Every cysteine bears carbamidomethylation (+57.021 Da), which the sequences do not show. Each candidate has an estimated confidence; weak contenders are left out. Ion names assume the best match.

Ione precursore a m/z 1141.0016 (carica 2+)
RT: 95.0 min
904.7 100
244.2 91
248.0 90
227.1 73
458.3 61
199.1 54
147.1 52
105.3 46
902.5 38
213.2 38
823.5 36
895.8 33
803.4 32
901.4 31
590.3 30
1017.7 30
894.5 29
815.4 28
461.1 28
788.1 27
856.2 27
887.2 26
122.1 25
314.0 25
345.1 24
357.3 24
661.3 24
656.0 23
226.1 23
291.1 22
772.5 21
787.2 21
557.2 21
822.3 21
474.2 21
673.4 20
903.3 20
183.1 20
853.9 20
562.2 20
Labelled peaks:
* 147.1 = y1+
* 226.1 = y2-H2O+
* 244.2 = y2+
* 248.0 = b2+
* 345.1 = b3+
* 357.3 = y3+
* 458.3 = y4+
* 474.2 = b4+
* 557.2 = y5+
* 787.2 = b7+
* 803.4 = y7+
* 856.2 = y15++
* 901.4 = y8-NH3+
* 904.7 = y16++
* 1017.7 = y18++
Candidates, best first:
- SCPEPDTFEATQDDMVTLPK [very strong, 99%]
Modifications: only the fixed ones | Elemental formula: C96H149N23O37S2 | Backbone bonds with an ion: 11 of 19 | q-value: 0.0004 | From protein: SH2 domain-containing protein 3C (Sh2d3c, Q9QZS8) | Taxon: Mus musculus | Order not shown by the fragments: S1-C2, D6-T7, F8-D13, D14-M15

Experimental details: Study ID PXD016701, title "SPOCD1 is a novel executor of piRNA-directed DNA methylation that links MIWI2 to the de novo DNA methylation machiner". Sample from Mus musculus. Sample details: material: foetal testis; time: embryonic day 16.5; genotype: wild type; treatment: benzonase; extract: anti-HA immunoprecipitation. Proteins were cut into peptides with trypsin. Setup: Orbitrap Fusion Lumos, HCD. Expect fragment mass errors of up to 0.5 m/z.